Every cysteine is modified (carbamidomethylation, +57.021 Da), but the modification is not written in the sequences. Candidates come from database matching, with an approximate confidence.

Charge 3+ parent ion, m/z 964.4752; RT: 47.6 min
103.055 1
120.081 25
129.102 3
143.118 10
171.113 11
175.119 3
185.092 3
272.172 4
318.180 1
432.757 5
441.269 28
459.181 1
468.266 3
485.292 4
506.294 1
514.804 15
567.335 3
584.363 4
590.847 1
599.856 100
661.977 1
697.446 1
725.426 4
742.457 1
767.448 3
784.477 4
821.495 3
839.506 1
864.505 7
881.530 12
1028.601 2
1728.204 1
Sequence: N(+0.98)GSGMCKAGFAGDDAPRAVFPSIVGRPR (0.85)
Mods: deamidation on N1 | Theoretical neutral mass: 2890.3967 Da | Error: +2.5 ppm | Intensity explained: 94% | Bonds covered: 9 of 27 | Order taken from the database: N1-R17, A18-V19, G25-R26
Identified fragments: 120.081 = imm(F), 143.118 = internal-AV-CO, 171.113 = internal-AV, 175.119 = y1, 185.092 = internal-PS, 272.172 = y2, 318.180 = internal-AVF, 432.757 = y8-NH3^2+, 441.269 = y8^2+, 468.266 = y4-NH3, 485.292 = y4, 506.294 = y9-NH3^2+, 514.804 = y9^2+, 567.335 = y5-NH3, 584.363 = y5, 590.847 = y11-H2O^2+, 599.856 = y11^2+, 697.446 = y6, 767.448 = y7-NH3, 784.477 = y7, 864.505 = y8-NH3, 881.530 = y8, 1028.601 = y9

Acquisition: Sample from Homo sapiens. The sample: strain: HUVEC (primary human umbilical vein endothelial cells); material: endothelial cells; treatment: interleukin 1-beta; extract: nuclear protein fraction; method: label-free DDA, Q Exactive. Precursors were fragmented using HCD.